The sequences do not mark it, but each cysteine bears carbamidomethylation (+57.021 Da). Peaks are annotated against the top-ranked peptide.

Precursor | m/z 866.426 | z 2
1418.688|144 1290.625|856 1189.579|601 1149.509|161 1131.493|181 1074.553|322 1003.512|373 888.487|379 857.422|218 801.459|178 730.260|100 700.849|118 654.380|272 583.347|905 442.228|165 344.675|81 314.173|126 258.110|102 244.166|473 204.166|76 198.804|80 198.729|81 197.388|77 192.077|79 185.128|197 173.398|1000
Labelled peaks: 244.166: y2, 583.347: y5, 654.380: y6, 801.459: y7, 888.487: y8, 1003.512: y9, 1074.553: y10, 1189.579: y11, 1290.625: y12, 1418.688: y13, 185.128: b2, 314.173: b3, 442.228: b4, 1149.509: b11, 700.849: y13-H2O 2+, 1131.493: b11-H2O, 857.422: parent-H2O 2+, 258.110: int(EQ)
Proposed peptide: LAEQTDADSFAPLEPK
Est. probability: 0.99
Modified residues: none | Chemical formula: C76H118N18O28 | Calculated monoisotopic mass: 1730.8363 Da | Backbone bonds with an ion: 11 of 15 | Cleavage: one end was not made by the enzyme

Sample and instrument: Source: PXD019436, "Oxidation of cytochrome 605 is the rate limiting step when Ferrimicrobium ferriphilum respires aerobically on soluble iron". The sample was taken from Ferrimicrobium acidiphilum DSM 19497. Recorded for this sample: run type: fraction series; strain: DSM 19497; material: cells; fraction: basic reverse phase fraction 05. Cleavage enzyme: trypsin. Acquired on Orbitrap Fusion with HCD.